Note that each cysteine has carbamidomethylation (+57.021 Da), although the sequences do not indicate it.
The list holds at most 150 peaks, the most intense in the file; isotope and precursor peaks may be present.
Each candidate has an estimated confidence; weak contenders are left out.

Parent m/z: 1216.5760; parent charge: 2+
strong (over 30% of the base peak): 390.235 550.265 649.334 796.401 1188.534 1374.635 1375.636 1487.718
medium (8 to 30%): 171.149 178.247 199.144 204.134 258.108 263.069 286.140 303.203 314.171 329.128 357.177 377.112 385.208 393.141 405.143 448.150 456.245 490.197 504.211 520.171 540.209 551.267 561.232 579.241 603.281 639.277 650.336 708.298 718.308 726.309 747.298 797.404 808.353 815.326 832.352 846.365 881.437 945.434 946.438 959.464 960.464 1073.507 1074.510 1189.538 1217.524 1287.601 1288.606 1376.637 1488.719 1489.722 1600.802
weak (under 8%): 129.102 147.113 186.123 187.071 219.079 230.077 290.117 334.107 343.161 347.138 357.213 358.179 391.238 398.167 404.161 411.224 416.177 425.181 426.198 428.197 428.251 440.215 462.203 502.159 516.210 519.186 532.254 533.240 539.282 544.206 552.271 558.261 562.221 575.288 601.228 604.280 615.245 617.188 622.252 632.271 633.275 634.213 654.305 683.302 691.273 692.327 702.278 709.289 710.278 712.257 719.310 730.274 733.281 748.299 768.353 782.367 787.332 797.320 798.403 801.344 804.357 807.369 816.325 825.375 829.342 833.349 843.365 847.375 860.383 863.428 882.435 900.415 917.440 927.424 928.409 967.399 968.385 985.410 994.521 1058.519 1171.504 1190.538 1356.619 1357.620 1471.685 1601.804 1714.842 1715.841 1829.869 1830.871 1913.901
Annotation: 147.113 -> y1, 204.134 -> y2, 303.203 -> y3, 390.235 -> y4, 550.265 -> y5, 649.334 -> y6, 796.401 -> y7, 959.464 -> y8, 1073.507 -> y9, 1188.534 -> y10, 1287.601 -> y11, 1374.635 -> y12, 1487.718 -> y13, 1600.802 -> y14, 1714.842 -> y15, 1829.869 -> y16, 199.144 -> b2, 314.171 -> b3, 385.208 -> b4, 456.245 -> b5, 603.281 -> b6, 718.308 -> b7, 832.352 -> b8, 945.434 -> b9, 1058.519 -> b10, 129.102 -> y1-H2O, 186.123 -> y2-H2O, 532.254 -> y5-H2O, 533.240 -> y5-NH3, 1171.504 -> y10-NH3, 1356.619 -> y12-H2O, 539.282 -> b6-CH4SO, 654.305 -> b7-CH4SO, 768.353 -> b8-CH4SO, 815.326 -> b8-NH3, 881.437 -> b9-CH4SO, 927.424 -> b9-H2O, 928.409 -> b9-NH3, 994.521 -> b10-CH4SO, 171.149 -> a2, 357.213 -> a4, 428.251 -> a5, 575.288 -> a6, 804.357 -> a8, 917.440 -> a9, 187.071 -> internal-DA, 219.079 -> internal-AM[+15.9949], 230.077 -> internal-DN, 258.108 -> internal-DAA, 263.069 -> internal-M[+15.9949]D, 286.140 -> internal-VDA, 290.117 -> internal-AAM[+15.9949], 329.128 -> internal-VCS-H2O, 334.107 -> internal-AM[+15.9949]D, 343.161 -> internal-DNL, 347.138 -> internal-VCS, 357.177 -> internal-VDAA, 377.112 -> internal-M[+15.9949]DN, 393.141 -> internal-DNY, 404.161 -> internal-CSVG, 405.143 -> internal-DAAM[+15.9949], 416.177 -> internal-SVDN, 425.181 -> internal-NYF, 448.150 -> internal-AM[+15.9949]DN, 490.197 -> internal-M[+15.9949]DNL, 540.209 -> internal-DNYF, 358.179 -> internal-VDAA isotope, 391.238 -> y4 isotope, 551.267 -> y5 isotope, 552.271 -> y5 2nd isotope, 604.280 -> b6 isotope, 650.336 -> y6 isotope, 719.310 -> b7 isotope, 797.404 -> y7 isotope, 798.403 -> y7 2nd isotope, 816.325 -> b8-NH3 isotope, 833.349 -> b8 isotope, 882.435 -> b9-CH4SO isotope, 946.438 -> b9 isotope, 960.464 -> y8 isotope, 1074.510 -> y9 isotope, 1189.538 -> y10 isotope, 1190.538 -> y10 2nd isotope, 1288.606 -> y11 isotope, 1357.620 -> y12-H2O isotope, 1375.636 -> y12 isotope, 1376.637 -> y12 2nd isotope, 1488.719 -> y13 isotope, 1489.722 -> y13 2nd isotope, 1601.804 -> y14 isotope, 1715.841 -> y15 isotope, 1830.871 -> y16 isotope
Peptide call: VVDAAM[+15.9949]DNLISVDNYFVCSVGK
Est. probability: 0.99
PTMs: oxidation on M6; Theoretical neutral mass: 2431.1399 Da; Precursor mass error: -1.0 ppm; Share of listed intensity explained: 78%; Cleavages seen: 20 of 21; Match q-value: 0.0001; Residues the ladder does not order: none

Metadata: Origin (species): Prevotella intermedia ATCC 25611 = DSM 20706. Prevotella intermedia was fractionated into membrane, soluble, detergent-extracted inner membrane and outer membrane vesicle samples to characterise its O-glycoproteome. Some membrane and vesicle samples were partially deglycosylated with trifluoromethanesulfonic acid. Proteins were separated by SDS-PAGE into 12 gel segments, digested and analysed by LC-MS/MS. The sample: strain: ATCC 25611. Proteolytic enzyme: trypsin. Analysis was carried out on Orbitrap Fusion Lumos.